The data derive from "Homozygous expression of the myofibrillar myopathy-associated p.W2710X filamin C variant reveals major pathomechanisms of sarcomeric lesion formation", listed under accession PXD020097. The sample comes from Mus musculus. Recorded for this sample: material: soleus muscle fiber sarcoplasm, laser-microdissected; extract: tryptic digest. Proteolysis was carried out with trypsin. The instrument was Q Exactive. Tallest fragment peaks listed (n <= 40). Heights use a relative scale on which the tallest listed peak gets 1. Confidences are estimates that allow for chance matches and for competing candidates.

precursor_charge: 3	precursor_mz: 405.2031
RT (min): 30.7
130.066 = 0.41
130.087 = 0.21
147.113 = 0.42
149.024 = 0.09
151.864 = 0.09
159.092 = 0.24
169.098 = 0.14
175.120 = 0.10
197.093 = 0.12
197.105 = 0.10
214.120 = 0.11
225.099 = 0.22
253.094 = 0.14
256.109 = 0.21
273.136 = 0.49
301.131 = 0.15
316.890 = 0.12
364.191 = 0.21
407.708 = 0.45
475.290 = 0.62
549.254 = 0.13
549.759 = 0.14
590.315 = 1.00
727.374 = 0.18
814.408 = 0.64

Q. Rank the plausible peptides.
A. VNWSHN[Deamidated]GTGIK (0.99)

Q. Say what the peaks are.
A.
y1-NH3 130.09
y1 147.11
imm(W) 159.09
b2-NH3 197.09
internal SH-CO 197.11
b2 214.12
internal SH 225.10
internal HN[Deamidated] 253.09
internal NW-CO 273.14
internal NW 301.13
y7(2+) 364.19
y8(2+) 407.71
y5 475.29
y10-NH3(2+) 549.25
y10-NH3(2+) iso1 549.76
y6 590.32
y7 727.37
y8 814.41

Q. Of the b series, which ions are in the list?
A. b2.

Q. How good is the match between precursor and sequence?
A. Calculated m/z 405.2035 implies an error of -1.0 ppm.

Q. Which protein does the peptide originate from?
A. Myomesin-1 (Myom1, Q62234), residues 1472 to 1482.